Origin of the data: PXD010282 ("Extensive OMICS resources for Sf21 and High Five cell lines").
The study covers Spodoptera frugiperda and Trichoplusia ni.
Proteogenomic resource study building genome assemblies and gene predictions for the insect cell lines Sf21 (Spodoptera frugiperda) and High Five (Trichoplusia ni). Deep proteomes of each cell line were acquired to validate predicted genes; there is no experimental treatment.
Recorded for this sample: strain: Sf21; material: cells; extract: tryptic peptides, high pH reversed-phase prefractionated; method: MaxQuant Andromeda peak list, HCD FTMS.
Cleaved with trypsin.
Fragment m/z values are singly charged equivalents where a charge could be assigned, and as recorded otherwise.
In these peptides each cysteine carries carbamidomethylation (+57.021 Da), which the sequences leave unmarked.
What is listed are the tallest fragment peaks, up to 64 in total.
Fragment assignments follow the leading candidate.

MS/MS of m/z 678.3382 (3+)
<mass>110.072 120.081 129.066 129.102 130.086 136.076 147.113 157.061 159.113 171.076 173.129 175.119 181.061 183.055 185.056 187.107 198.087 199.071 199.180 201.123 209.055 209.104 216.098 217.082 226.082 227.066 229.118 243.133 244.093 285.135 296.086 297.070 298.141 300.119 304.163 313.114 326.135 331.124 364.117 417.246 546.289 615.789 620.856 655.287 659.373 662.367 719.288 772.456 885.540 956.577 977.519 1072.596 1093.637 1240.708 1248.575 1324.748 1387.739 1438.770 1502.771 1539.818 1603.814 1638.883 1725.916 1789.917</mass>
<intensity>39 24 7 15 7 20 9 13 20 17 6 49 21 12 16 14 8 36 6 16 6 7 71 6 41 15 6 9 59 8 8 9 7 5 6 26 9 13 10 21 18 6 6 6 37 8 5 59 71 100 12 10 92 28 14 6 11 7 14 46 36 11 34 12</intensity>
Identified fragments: 175.12 -> y1 +R | 304.16 -> y2 +E | 417.25 -> y3 +I | 546.29 -> y4 +E | 659.37 -> y5 +L | 772.46 -> y6 +L | 885.54 -> y7 +I | 956.58 -> y8 +A | 1093.64 -> y9 +H | 1240.71 -> y10 +F | 620.86 -> y10++ | 1387.74 -> y11 +M[+15.9949] | 1502.77 -> y12 +D | 1603.81 -> y13 +T | 1789.92 -> y15 +SV | 244.09 -> b2 +NE | 331.12 -> b3 +S | 1438.77 -> y12-CH4SO | 1539.82 -> y13-CH4SO | 1638.88 -> y14-CH4SO | 1725.92 -> y15-CH4SO | 226.08 -> b2-H2O | 227.07 -> b2-NH3 | 313.11 -> b3-H2O | 216.10 -> a2 | 159.11 -> int(SV-CO) | 173.13 -> int(VT-CO) | 187.11 -> int(SV) | 199.07 -> int(ES-H2O) | 201.12 -> int(VT) | 209.10 -> int(HA) | 217.08 -> int(ES) | 243.13 -> int(LE) | 285.14 -> int(FH) | 364.12 -> int(TDM[+15.9949]) | 110.07 -> H immonium | 120.08 -> F immonium
Match: NESVTDM[+15.9949]FHAILLEIER
Certainty: 99%
Theoretical neutral mass: 2031.9935 Da
Explained intensity: 80%
Cleavages seen: 15 of 16
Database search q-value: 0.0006
Source protein: GTP-binding protein Rheb homolog (LOC118282196, A0A2H1VC43)
Protein's organism: Spodoptera frugiperda